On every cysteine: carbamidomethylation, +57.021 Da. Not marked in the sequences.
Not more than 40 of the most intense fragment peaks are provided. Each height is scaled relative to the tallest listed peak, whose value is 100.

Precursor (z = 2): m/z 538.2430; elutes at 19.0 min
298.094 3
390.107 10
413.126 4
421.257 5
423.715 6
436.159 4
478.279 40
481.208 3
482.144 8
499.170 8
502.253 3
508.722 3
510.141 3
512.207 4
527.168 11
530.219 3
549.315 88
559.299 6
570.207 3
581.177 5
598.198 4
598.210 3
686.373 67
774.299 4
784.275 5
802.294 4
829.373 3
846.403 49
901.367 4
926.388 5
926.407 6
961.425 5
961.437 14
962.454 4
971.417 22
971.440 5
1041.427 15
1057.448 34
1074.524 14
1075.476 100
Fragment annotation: internal CH at 298.094 | b(3) at 390.107 | internal DCH at 413.126 | y(3) at 421.257 | y(4) at 478.279 | a(4) at 499.170 | b(4)-17 at 510.141 | b(4) at 527.168 | y(5) at 549.315 | a(5) at 570.207 | b(5)-17 at 581.177 | b(5) at 598.198 | y(6) at 686.373 | a(7) at 774.299 | b(7)-18 at 784.275 | b(7) at 802.294 | y(7)-17 at 829.373 | y(7) at 846.403 | b(8) at 901.367 | y(8) at 961.425 | p at 1075.476
Putative peptide: NDCHAGFVR
Estimated confidence: 0.99
Monoisotopic mass: 1074.4665 Da | Precursor mass error: +4.6 ppm | Share of listed intensity explained: 72% | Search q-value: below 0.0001 | Neutral mass: 1074.471 Da | Residues the ladder does not order: none

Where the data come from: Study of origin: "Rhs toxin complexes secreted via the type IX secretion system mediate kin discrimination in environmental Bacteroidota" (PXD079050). Species sampled: Chryseobacterium nematophagum. Recorded for this sample: material: culture supernatant (secreted proteins); time: overnight culture; extract: TCA precipitation. The proteins were cleaved with trypsin. For these measurements the instrument was timsTOF HT.